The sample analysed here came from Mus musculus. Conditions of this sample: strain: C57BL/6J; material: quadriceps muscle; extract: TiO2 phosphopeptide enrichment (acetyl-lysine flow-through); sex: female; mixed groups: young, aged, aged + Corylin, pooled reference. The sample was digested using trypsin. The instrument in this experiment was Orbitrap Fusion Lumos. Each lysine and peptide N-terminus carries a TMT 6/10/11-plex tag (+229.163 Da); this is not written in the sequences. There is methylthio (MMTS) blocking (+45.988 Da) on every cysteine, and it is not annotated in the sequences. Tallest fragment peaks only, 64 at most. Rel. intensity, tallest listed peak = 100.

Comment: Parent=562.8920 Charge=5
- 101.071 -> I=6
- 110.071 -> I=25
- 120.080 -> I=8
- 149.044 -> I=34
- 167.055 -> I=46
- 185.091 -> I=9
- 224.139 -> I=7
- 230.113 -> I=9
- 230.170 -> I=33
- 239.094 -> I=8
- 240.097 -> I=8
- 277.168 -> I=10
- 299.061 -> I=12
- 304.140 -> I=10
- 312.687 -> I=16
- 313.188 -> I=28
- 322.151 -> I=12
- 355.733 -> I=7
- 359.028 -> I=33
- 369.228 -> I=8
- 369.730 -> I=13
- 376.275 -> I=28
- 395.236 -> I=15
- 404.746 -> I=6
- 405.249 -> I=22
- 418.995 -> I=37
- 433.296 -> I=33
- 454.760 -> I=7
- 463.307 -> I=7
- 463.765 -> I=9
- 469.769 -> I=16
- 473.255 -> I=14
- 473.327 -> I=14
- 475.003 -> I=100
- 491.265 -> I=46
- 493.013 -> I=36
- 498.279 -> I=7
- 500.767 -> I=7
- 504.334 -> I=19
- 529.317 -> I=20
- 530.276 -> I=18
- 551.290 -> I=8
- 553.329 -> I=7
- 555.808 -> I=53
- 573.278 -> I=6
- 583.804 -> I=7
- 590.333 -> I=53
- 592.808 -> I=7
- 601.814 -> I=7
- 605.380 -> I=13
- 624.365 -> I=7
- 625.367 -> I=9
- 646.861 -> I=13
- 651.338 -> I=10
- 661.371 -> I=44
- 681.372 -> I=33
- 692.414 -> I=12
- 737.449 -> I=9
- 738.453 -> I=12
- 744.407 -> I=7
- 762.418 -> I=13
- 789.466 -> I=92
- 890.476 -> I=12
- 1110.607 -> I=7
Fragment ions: {"376.28": "y1", "433.30": "y2", "504.33": "y3", "605.38": "y4", "692.41": "y5", "789.47": "y6", "395.24": "y6^2", "463.77": "y7^2", "1110.61": "y9", "555.81": "y9^2", "491.27": "b3", "590.33": "b4", "661.37": "b5", "762.42": "b6", "890.48": "b7", "454.76": "y7-H2O^2", "498.28": "y8-H2O^2", "646.86": "y11-H2O^2", "473.26": "b3-H2O", "744.41": "b6-H2O", "185.09": "internal PS", "230.11": "internal TQ", "304.14": "internal PSH-H2O", "322.15": "internal PSH", "101.07": "Q immonium", "110.07": "H immonium", "230.17": "whole tag"}
Ranked matches:
1. SSSVATQQT(ph)TLSSIPSHPSTAGK (65%)
2. SSSVATQQTTLSS(ph)IPSHPSTAGK (20%)
3. SSSVATQQTT(ph)LSSIPSHPSTAGK (10%)
The fragments leave the site open.